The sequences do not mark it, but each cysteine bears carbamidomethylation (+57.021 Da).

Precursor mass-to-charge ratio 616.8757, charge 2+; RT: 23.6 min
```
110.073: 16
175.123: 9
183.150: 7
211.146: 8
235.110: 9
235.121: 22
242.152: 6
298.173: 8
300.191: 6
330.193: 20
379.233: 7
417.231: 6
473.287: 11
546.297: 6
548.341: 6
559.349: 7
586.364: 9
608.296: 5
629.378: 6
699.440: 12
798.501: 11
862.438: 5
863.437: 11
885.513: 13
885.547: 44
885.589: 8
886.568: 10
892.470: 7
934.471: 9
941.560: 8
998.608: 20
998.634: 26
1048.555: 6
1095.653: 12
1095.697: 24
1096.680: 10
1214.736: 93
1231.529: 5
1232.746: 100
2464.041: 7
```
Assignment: HPISVLLQAVR
Confidence: high, 99%
Molecular formula: C56H97N17O14
Explained intensity: 53%
Bond coverage: 6 of 10
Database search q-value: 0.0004
Residues whose order the peaks leave open: S4-V5, Q8-R11
Fragment matches:
ion	m/z
y4+	473.287
y5+ +L	586.364
y6+ +L	699.440
y8+ +SV	885.547
y9+ +I	998.634
y10+ +P	1095.697
y10++	548.341
b2+ +HP	235.121
b3-H2O+	330.193
b4-H2O+	417.231
b6-H2O+	629.378
b9-H2O+	941.560
parent+	1232.746
PIS internal	298.173
ISV internal	300.191
immonium H	110.073

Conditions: Sample species: Taenia hydatigena. The study compares the proteomes of two parts of the larval cyst (Cysticercus tenuicollis) of the canine tapeworm Taenia hydatigena: the scolex (CS) and the cyst without the scolex (CWS). The cysts were collected from the mesentery of slaughtered sheep and profiled by label-free LC-MS/MS, with selected proteins validated by Western blotting. Protease used: trypsin. Recorded on TripleTOF 5600.